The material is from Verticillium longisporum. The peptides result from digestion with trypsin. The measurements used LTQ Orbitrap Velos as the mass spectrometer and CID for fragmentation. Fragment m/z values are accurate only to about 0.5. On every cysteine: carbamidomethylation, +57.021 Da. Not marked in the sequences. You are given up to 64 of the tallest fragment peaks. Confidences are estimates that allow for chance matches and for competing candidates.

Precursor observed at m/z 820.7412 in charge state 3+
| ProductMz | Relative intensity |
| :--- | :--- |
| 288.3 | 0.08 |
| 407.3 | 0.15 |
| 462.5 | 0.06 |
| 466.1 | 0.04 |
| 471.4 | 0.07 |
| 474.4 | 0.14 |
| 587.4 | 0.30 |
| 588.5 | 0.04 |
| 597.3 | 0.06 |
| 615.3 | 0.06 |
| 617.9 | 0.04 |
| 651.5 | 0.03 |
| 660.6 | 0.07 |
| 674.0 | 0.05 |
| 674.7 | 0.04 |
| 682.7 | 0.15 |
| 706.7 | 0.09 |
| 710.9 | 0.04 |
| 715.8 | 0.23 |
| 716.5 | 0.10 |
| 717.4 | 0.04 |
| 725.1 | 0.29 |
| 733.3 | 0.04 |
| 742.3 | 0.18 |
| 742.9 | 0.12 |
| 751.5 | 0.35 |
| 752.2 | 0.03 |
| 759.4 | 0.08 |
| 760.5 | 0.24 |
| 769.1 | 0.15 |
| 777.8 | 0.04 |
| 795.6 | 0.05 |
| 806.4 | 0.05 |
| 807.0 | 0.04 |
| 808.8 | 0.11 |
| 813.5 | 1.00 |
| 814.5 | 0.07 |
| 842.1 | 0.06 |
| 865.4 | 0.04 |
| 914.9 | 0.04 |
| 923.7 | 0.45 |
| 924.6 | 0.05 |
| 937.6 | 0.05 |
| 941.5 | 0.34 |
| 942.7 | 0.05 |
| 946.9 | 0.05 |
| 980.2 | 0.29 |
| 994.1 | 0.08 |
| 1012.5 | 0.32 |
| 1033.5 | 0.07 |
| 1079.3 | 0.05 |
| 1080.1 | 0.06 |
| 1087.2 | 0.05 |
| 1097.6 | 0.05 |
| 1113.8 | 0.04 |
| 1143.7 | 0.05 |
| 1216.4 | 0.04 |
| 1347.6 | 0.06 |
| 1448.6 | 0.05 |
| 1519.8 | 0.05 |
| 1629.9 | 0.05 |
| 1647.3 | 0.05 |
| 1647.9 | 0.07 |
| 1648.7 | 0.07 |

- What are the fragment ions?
    288.3 y2
  407.3 y7(2+)
  471.4 y8(2+)
  474.4 y4
  587.4 y5
  588.5 y5+i
  597.3 b6-H2O
  615.3 b6
  617.9 b11(2+)
  682.7 y12(2+)
  715.8 b13-H2O(2+)
  716.5 y6
  717.4 y6+i
  725.1 b13(2+)
  751.5 b14-H2O(2+)
  760.5 b14(2+) or b7-H2O
  795.6 y7-H2O
  813.5 y7
  814.5 y7+i
  842.1 y15(2+)
  923.7 y16(2+)
  937.6 b17(2+)
  941.5 y8
  942.7 y8+i
  980.2 y17(2+)
  994.1 b18(2+)
  1012.5 y9
  1080.1 y19(2+)
  1087.2 b20(2+)
  1097.6 b10
  1113.8 y10
  1143.7 b21(2+)
  1347.6 b12
  1519.8 b14
  1629.9 b15-H2O
  1647.9 b15

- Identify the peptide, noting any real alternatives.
  EGDSLIYM(ox)ATHITAQPEIGELR - confident

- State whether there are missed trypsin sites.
  Missed sites: 0.

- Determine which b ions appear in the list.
  b6, b10, b11, b12, b13, b14, b15, b17, b18, b20 and b21.

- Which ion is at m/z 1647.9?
  m/z 1647.9 is labelled b15, which refers to the first 15 residues (EGDSLIYMATHITAQ), charge 1+.

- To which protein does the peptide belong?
  rhamnogalacturonan endolyase (BN1708_000852, A0A0G4M7R6), residues 763 to 784; the same sequence is also encoded elsewhere (other genes: 3).